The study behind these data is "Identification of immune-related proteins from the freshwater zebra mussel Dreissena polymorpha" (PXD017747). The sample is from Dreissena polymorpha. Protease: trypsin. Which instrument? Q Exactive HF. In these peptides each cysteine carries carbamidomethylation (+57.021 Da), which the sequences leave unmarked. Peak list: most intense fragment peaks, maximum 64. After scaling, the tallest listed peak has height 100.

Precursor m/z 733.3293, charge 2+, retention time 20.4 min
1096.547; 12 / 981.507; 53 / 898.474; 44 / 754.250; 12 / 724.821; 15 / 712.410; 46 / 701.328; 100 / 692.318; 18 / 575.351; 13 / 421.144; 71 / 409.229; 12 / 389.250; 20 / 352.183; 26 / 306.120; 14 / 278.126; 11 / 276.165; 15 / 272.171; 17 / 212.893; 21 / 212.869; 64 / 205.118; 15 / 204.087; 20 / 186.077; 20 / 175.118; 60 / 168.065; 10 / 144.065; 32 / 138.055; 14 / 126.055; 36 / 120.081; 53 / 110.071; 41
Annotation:
175.118 y1
276.165 y2
389.250 y3
575.351 y5
712.410 y6
898.474 y8
306.120 b3
421.144 b4
754.250 b7
981.507 y9-CH4SO
278.126 a3
701.328 parent-CH4SO++
724.821 parent-NH3++
110.071 imm. H
Top hit: [Gln->pyro-Glu]-QGHDM[Oxidation]GEHSVITR 99%
Mods: cyclisation to pyroglutamate on the N-terminus and oxidation on M5
Molecular formula: C59H92N20O22S
Theoretical neutral mass: 1464.6416 Da
Error: +1.7 ppm
Cleavages seen: 8 of 12
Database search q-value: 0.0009
Protein match: Reelin (DPMN_131701, A0A9D4FR46)
Position in protein: 803-815